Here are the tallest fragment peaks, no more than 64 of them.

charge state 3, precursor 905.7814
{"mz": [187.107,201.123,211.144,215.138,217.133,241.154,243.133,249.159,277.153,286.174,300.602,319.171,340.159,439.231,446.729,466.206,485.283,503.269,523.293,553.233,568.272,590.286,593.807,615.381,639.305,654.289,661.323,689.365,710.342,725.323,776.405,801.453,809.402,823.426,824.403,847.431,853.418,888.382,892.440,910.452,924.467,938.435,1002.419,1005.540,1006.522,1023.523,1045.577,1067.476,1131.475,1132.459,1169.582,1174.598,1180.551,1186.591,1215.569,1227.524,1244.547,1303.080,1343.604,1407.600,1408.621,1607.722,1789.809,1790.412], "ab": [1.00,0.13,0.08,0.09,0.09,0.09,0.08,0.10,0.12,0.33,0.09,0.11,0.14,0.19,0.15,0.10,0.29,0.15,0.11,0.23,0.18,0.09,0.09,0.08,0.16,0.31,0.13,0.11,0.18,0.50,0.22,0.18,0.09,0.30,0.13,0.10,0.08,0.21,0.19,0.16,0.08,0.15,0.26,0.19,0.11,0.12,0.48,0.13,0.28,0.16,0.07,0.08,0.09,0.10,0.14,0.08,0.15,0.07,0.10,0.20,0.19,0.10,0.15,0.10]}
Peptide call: SVVPGGGAVEAALSIYLENYATSM[Oxidation]GSR - 99%
Molecular formula: C117H187N31O41S
Mass error: +0.1 ppm
Cleavages seen: 15 of 26
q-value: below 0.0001
From protein: T-complex protein 1 subunit alpha (TCP1, P17987)
Species: Homo sapiens
Measured neutral mass: 2714.322 Da
Fragment matches:
- b2, 187.107
- b3, 286.174
- y3, 319.171
- PGGGA internal, 340.159
- y4, 466.206
- y5, 553.233
- y6-CH4SO, 590.286
- y6, 654.289
- y7-CH4SO, 661.323
- y7, 725.323
- b10, 853.418
- y8, 888.382
- b11, 924.467
- y9, 1002.419
- y10, 1131.475
- y11-CH4SO, 1180.551
- y24++, 1215.569
- y11-NH3, 1227.524
- y11, 1244.547
- y12-CH4SO, 1343.604
- y12, 1407.600
- y14, 1607.722

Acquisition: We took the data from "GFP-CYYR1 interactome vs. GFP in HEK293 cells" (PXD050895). The origin of the sample is Homo sapiens. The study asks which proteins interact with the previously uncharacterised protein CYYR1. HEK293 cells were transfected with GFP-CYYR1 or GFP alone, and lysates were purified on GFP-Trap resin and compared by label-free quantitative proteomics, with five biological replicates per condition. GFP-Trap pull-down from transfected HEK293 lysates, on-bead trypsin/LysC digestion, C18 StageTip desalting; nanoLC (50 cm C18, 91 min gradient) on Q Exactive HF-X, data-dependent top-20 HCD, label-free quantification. Sample conditions: strain: HEK293; material: cell lysate; extract: GFP-Trap affinity pull-down. Protein digestion was performed with trypsin. MS/MS on Q Exactive HF-X, fragmentation by HCD.